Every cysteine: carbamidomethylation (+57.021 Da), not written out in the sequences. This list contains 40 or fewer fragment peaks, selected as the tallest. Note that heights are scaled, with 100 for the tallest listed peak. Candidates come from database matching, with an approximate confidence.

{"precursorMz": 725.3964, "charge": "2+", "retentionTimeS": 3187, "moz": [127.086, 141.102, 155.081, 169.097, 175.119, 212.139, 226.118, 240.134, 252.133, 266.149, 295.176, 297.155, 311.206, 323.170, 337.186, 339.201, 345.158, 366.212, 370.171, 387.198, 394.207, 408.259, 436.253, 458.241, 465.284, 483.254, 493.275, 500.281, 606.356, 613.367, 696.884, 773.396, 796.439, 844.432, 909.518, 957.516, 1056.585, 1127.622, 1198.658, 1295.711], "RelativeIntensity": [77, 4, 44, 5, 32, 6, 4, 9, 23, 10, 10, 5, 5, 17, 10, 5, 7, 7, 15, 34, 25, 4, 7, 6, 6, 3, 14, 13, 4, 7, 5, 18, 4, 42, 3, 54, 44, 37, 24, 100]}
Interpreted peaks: 127.086 a(2) | 141.102 internal-PA-CO | 155.081 b(2) | 169.097 internal-PA | 175.119 y(1) | 240.134 internal-PAA | 252.133 b(3) | 266.149 internal-PPA | 295.176 a(4) | 323.170 b(4) | 337.186 internal-PPAA | 339.201 internal-PAAV | 345.158 internal-LAC | 366.212 a(5) | 370.171 y(3)-NH3 | 387.198 y(3) | 394.207 b(5) | 436.253 internal-PPAAV | 458.241 internal-LACL | 465.284 a(6) | 483.254 y(4)-NH3 | 493.275 b(6) | 500.281 y(4) | 606.356 b(7) | 613.367 y(5) | 696.884 y(13)++ | 773.396 y(6) | 844.432 y(7) | 957.516 y(8) | 1056.585 y(9) | 1127.622 y(10) | 1198.658 y(11) | 1295.711 y(12)
Interpretation: GPPAAVLACLLPDR [very strong, 99%]
Mods: only the fixed ones
Monoisotopic mass: 1448.7810 Da
Bond coverage: 12 of 13
Precursor neutral mass: 1448.778 Da
Residues whose order the peaks leave open: P12-D13

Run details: Experimental condition: run type: standard. Fragmentation by HCD. Source: synthetic peptides.